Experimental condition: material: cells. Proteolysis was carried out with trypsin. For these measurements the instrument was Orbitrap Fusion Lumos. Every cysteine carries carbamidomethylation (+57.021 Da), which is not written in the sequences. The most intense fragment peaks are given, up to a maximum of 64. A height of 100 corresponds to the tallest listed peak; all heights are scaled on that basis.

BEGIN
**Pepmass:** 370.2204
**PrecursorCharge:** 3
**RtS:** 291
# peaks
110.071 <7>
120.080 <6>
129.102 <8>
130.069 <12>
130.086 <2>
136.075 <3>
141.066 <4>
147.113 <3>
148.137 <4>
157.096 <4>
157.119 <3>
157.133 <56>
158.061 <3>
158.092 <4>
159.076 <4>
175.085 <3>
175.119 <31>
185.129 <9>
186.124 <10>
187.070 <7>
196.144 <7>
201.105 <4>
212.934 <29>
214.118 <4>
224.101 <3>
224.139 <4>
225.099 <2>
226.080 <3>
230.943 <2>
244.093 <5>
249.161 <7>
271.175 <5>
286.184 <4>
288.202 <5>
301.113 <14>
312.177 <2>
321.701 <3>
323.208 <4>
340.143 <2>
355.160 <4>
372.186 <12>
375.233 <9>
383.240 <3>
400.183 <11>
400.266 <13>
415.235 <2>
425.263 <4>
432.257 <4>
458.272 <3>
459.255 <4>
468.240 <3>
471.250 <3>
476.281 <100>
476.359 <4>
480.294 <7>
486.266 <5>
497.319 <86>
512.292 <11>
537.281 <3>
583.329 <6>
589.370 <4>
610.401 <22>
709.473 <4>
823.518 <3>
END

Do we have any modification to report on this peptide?
No modifications to list.

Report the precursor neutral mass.
In daltons, 1107.639, from (m/z − 1.00728) × 3.

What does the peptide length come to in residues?
Its length is 10 residues.

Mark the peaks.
[(129.102, "a2"), (157.096, "b2"), (158.092, "y1-NH3"), (175.119, "y1"), (249.161, "y4 2+"), (286.184, "y2-NH3"), (301.113, "int. GEN"), (323.208, "int. PPK"), (372.186, "a4"), (383.240, "y3-NH3"), (400.183, "b4"), (400.266, "y3"), (459.255, "b9-NH3 2+"), (480.294, "y4-NH3"), (497.319, "y4"), (610.401, "y5"), (709.473, "y6"), (823.518, "y7")]

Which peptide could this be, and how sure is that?
VGENVLPPKR 99%

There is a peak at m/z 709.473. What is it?
It is y6 at m/z 709.473: the last 6 residues (VLPPKR), charge 1+.